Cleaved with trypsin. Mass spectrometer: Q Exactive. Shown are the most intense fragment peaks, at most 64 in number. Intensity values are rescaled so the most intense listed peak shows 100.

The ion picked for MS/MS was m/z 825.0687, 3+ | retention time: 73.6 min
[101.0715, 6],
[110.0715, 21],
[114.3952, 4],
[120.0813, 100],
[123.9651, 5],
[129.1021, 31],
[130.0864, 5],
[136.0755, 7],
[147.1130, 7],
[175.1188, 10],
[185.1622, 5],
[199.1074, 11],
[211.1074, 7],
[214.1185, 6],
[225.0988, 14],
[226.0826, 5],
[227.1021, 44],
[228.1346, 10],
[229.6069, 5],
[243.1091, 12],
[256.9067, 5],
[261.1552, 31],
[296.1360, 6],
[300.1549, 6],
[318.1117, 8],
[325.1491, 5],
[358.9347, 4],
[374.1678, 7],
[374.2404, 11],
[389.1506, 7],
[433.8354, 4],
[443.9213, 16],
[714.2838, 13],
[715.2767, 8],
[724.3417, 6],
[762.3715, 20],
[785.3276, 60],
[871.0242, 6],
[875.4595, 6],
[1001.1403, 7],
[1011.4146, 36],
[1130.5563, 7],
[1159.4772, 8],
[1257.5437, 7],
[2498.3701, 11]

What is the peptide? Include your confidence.
HSAMTADAPEFVQNVLGEMALNK (almost certain)

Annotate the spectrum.
y1 147.1130, y2 261.1552, y3 374.2404, y7 762.3715, y8 875.4595, b2 225.0988, b3 296.1360, b7 714.2838, b8 785.3276, b10 1011.4146, b12 1257.5437, y1-18 129.1021, y1-17 130.0864, internal PE-28 199.1074, internal NV 214.1185, internal PE 227.1021, internal VQ 228.1346, internal QN 243.1091, internal LGE 300.1549, internal GEM 318.1117, internal PEF 374.1678, internal GEMA 389.1506, imm Q 101.0715, imm H 110.0715, imm F 120.0813

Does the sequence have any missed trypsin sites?
No missed cleavages.

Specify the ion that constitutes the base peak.
m/z 120.0813 is labelled imm F, which refers to the immonium ion of phenylalanine.

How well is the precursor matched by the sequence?
By calculation the m/z is 825.0665, which means an error of +2.6 ppm.